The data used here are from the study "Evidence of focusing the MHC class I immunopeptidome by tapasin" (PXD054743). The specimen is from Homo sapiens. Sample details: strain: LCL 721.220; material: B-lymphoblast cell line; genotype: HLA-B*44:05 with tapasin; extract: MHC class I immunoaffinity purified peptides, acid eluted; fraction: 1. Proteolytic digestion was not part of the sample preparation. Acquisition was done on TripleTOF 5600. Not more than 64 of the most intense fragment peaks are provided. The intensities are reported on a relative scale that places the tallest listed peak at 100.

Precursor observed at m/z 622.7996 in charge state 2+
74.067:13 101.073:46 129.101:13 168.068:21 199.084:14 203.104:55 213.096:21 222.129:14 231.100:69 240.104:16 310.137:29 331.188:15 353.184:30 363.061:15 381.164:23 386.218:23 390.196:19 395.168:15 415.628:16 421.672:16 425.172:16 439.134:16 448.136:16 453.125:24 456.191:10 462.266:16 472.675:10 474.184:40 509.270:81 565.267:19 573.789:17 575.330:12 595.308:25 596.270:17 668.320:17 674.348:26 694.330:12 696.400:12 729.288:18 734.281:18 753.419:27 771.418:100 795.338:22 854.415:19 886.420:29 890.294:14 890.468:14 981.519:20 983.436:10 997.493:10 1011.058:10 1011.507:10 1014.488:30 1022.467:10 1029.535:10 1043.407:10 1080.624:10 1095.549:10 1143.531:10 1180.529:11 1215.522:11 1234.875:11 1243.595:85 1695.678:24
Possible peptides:
- TEQDPPDAKML: confident, 99%
Molecular formula: C52H85N13O20S; Theoretical neutral mass: 1243.5755 Da; Precursor error: +7.4 ppm; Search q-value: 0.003; Protein match: Dedicator of cytokinesis protein 6 (DOCK6, Q96HP0); Position in protein: 1920-1930; Taxon: Homo sapiens; Measured neutral mass: 1243.585 Da; Order not shown by the fragments: P6-D7, A8-L11
Annotated peaks:
* 462.266 = y(4)
* 674.348 = y(6)
* 771.418 = y(7)
* 886.420 = y(8)
* 1014.488 = y(9)
* 1143.531 = y(10)
* 231.100 = b(2)
* 474.184 = b(4)
* 203.104 = a(2)
* 310.137 = int DPP
* 509.270 = int PPDAK